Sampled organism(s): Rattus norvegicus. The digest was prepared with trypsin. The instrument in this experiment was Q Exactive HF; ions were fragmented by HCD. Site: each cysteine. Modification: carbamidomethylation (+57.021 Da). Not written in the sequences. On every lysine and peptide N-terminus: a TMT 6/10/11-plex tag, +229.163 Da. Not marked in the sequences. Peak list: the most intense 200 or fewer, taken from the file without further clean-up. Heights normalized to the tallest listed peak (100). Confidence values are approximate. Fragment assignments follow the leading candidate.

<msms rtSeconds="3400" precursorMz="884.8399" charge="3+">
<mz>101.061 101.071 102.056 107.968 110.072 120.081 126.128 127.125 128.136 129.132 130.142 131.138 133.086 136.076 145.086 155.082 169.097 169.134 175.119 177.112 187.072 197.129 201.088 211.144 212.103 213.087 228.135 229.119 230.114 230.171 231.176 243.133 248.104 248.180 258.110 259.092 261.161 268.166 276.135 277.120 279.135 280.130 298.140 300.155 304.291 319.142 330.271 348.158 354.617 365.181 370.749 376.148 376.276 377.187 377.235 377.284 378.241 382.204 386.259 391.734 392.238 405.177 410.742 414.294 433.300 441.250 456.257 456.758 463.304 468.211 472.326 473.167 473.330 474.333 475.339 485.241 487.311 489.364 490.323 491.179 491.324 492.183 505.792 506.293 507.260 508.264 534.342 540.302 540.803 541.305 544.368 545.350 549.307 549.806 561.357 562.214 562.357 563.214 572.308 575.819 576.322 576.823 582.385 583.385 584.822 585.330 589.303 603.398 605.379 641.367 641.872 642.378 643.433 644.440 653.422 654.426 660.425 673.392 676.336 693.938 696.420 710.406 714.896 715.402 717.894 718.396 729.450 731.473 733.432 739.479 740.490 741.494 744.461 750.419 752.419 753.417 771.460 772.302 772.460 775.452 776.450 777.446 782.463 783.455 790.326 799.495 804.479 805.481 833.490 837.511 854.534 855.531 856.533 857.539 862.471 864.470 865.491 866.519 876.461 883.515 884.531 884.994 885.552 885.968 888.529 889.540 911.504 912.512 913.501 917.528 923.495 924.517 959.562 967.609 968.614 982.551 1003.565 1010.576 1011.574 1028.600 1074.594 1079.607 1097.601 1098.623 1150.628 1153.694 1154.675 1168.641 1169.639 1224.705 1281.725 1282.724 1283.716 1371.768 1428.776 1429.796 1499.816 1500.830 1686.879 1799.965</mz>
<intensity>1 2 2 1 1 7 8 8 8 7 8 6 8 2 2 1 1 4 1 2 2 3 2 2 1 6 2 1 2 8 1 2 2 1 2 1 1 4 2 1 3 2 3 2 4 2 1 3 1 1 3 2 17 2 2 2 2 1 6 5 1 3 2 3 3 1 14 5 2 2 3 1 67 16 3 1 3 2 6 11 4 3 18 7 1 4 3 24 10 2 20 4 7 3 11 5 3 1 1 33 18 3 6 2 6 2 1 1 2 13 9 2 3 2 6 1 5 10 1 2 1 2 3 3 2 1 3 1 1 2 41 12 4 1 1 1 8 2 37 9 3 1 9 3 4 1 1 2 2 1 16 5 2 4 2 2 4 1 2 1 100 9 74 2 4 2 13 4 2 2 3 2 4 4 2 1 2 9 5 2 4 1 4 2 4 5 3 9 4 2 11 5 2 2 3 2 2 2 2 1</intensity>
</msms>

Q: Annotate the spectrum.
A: 376.276 -> y1, 473.330 -> y2, 544.368 -> y3, 643.433 -> y4, 740.490 -> y5, 370.749 -> y5++, 854.534 -> y6, 967.609 -> y7, 1153.694 -> y9, 1224.705 -> y10, 1371.768 -> y11, 386.259 -> b2, 582.385 -> b4, 653.422 -> b5, 782.463 -> b6, 911.504 -> b7, 1010.576 -> b8, 1097.601 -> b9, 1168.641 -> b10, 1281.725 -> b11, 1428.776 -> b12, 1499.816 -> b13, 837.511 -> y6-NH3, 1079.607 -> b9-H2O, 1150.628 -> b10-H2O, 883.515 -> a7, 169.097 -> internal-AP, 169.134 -> internal-VP-CO, 187.072 -> internal-GE, 197.129 -> internal-VP, 201.088 -> internal-AE, 212.103 -> internal-NP, 228.135 -> internal-LN, 229.119 -> internal-EV, 243.133 -> internal-EL, 258.110 -> internal-AGE, 259.092 -> internal-EE, 261.161 -> internal-LF, 268.166 -> internal-PVA, 276.135 -> internal-FAG, 300.155 -> internal-VAE, 405.177 -> internal-FAGE, 102.056 -> immonium E, 120.081 -> immonium F, 230.171 -> intact tag, 126.128 -> reporter, 127.125 -> reporter, 128.136 -> reporter, 129.132 -> reporter, 130.142 -> reporter, 131.138 -> reporter, 231.176 -> intact tag 13C, 474.333 -> y2 13C, 475.339 -> y2 13C2, 583.385 -> b4 13C, 644.440 -> y4 13C, 654.426 -> b5 13C, 741.494 -> y5 13C, 855.531 -> y6 13C, 856.533 -> y6 13C2, 912.512 -> b7 13C, 968.614 -> y7 13C, 1011.574 -> b8 13C, 1169.639 -> b10 13C, 1282.724 -> b11 13C, 1500.830 -> b13 13C

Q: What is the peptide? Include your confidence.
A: GVPVAEEVSALFAGELNPVAPK [0.99]